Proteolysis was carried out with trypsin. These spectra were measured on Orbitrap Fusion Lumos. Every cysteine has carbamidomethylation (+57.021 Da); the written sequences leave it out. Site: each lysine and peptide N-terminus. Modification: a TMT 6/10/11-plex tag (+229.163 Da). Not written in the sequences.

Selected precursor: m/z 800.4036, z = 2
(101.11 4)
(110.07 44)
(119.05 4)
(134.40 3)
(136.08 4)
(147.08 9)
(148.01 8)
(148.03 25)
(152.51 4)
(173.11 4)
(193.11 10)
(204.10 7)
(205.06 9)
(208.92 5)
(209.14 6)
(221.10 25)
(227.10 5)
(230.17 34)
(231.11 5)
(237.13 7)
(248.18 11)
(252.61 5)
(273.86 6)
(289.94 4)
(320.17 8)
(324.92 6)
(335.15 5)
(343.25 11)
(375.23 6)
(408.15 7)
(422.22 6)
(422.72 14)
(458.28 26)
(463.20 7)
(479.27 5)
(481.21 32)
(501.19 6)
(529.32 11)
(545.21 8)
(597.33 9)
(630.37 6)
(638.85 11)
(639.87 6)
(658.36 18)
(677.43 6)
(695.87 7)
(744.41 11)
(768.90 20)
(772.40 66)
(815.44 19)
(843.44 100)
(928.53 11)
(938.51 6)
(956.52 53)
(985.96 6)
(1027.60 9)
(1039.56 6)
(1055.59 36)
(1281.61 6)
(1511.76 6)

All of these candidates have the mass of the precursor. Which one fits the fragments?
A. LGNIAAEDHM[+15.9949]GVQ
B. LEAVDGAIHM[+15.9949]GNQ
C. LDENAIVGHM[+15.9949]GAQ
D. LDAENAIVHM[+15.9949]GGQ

D fits best. Ion matches (b and y): 2 for A, 2 for B, 4 for C and 12 for D.

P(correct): 98%
Marked peaks: 110.07 is imm. H, 147.08 is y(1), 204.10 is y(2), 205.06 is int. M[+15.9949]G, 209.14 is int. VH-CO, 230.17 is cleaved tag, 237.13 is int. VH, 343.25 is b(1), 408.15 is y(4), 458.28 is b(2), 481.21 is y(5)-CH4SO, 529.32 is b(3), 545.21 is y(5), 630.37 is a(4), 658.36 is b(4), 744.41 is a(5), 772.40 is b(5), 815.44 is a(6), 843.44 is b(6), 928.53 is a(7), 938.51 is b(7)-H2O, 956.52 is b(7), 1027.60 is a(8), 1055.59 is b(8)